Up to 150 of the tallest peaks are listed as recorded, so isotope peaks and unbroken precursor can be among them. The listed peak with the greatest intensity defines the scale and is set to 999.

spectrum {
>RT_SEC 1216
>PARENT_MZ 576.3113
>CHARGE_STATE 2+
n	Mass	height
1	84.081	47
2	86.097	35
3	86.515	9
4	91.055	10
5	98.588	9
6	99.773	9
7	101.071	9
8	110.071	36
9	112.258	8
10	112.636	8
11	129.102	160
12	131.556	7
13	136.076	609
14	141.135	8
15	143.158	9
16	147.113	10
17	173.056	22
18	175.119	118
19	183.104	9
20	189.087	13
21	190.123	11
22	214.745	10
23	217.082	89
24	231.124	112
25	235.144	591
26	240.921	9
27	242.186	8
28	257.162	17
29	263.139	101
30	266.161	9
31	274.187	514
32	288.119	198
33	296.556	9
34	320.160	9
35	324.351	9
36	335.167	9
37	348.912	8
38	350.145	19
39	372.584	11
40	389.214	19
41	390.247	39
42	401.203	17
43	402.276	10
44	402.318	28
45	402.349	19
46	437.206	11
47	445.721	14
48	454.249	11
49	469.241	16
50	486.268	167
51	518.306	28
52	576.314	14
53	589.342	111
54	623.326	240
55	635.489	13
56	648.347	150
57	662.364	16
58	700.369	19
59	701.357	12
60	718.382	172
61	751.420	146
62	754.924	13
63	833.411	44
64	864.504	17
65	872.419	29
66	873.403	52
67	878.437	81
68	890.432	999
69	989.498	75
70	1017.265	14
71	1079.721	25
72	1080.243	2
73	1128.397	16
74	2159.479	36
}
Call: TDALKHPDVR
Confidence in the match: confident
Modifications: none | Molecular formula: C49H82N16O16 | Calculated mass: 1150.6095 Da | Matched intensity: 35% | Bonds covered: 8 of 9 | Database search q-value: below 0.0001 | Precursor neutral mass: 1150.608 Da
Assigned peaks: 274.187 y2, 623.326 y5, 288.119 b3, 486.268 y4, 648.347 b6-H2O, 751.420 y6, 175.119 y1, 217.082 b2, 878.437 b8, 84.081 imm K-NH3, 110.071 imm H, 86.097 imm L/I, 350.145 int. HPD, 389.214 y3, 864.504 y7, 257.162 y2-NH3, 401.203 b4, 469.241 y4-NH3, 576.314 prec++, 189.087 a2

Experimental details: The sample was sourced from Schistosoma mansoni. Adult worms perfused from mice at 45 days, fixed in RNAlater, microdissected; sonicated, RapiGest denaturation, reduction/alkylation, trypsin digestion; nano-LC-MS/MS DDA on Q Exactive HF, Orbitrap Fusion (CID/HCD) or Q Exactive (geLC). Recorded for this sample: material: esophageal fragment; time: adult, 45 days after mouse infection. Digest: trypsin.